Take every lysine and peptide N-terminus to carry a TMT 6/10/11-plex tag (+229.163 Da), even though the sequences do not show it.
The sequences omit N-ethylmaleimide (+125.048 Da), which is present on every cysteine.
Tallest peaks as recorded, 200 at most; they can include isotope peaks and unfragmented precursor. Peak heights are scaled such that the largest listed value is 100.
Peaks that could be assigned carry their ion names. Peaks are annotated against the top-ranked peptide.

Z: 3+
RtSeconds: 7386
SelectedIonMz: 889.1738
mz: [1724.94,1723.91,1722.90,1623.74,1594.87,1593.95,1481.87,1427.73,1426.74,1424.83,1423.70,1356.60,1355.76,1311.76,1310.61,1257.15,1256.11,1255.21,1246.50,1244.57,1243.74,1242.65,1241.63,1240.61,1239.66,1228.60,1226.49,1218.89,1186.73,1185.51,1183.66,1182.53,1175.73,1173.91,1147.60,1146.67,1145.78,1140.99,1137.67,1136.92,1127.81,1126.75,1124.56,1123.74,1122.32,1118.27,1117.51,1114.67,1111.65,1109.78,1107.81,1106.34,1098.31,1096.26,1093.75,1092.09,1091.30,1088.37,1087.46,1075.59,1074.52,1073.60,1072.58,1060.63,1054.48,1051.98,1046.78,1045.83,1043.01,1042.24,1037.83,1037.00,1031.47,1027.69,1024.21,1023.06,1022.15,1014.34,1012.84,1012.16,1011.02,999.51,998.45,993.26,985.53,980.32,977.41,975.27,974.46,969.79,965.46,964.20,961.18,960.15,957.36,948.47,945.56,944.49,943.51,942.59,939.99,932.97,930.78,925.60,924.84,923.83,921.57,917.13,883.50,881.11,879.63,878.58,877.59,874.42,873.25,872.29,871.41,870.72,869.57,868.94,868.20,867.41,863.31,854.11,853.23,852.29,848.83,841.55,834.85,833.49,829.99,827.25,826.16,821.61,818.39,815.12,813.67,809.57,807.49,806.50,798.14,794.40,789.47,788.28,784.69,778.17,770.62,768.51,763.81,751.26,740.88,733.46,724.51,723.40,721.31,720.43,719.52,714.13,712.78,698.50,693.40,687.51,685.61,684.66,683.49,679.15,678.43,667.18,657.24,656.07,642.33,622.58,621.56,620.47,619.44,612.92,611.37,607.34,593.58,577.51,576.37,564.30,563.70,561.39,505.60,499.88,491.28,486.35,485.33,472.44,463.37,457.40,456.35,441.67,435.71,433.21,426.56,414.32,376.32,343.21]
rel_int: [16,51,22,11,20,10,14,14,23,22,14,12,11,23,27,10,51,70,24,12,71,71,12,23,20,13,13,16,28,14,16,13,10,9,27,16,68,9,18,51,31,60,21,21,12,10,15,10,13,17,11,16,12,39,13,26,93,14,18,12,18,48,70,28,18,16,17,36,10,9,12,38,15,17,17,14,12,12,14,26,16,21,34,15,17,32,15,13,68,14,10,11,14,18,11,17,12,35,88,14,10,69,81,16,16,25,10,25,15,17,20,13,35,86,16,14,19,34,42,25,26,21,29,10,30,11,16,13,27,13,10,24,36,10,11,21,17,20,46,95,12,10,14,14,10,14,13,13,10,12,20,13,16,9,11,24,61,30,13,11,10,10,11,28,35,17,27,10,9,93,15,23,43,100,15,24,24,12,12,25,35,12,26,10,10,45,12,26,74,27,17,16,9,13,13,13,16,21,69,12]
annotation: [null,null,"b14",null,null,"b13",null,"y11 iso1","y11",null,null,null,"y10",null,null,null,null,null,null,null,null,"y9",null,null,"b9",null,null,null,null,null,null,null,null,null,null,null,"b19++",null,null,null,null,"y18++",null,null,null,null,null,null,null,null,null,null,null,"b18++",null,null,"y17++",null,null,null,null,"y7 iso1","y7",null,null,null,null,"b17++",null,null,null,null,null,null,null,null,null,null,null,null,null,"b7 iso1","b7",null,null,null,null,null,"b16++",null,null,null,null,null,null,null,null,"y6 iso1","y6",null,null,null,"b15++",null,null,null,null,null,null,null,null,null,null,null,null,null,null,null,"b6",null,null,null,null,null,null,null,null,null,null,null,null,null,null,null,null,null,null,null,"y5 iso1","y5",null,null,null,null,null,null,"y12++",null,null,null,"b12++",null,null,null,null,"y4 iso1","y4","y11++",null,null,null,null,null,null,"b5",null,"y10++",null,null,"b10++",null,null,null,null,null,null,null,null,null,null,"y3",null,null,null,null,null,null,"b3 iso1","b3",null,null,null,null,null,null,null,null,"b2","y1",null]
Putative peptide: ALAPTWEQLALGLEHSE[Methyl]TVK
Assignment confidence: fairly confident, 90%
PTMs: methylation on E17 | Theoretical neutral mass: 2664.4892 Da | Error: +3.9 ppm | Cleavages seen: 17 of 19 | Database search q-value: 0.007 | Taxon: Mus musculus | Neutral mass: 2664.500 Da | Order taken from the database: A1-L2, P4-T5

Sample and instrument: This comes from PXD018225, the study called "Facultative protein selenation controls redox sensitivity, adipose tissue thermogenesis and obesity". Material from Mus musculus was analysed. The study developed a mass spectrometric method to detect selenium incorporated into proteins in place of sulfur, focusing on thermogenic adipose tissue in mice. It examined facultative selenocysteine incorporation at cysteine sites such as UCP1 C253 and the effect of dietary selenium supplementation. Proteins were digested with trypsin. Instrument = LTQ Orbitrap Velos; fragmentation = CID. Fragment masses are of low resolution, good to about 0.5 m/z.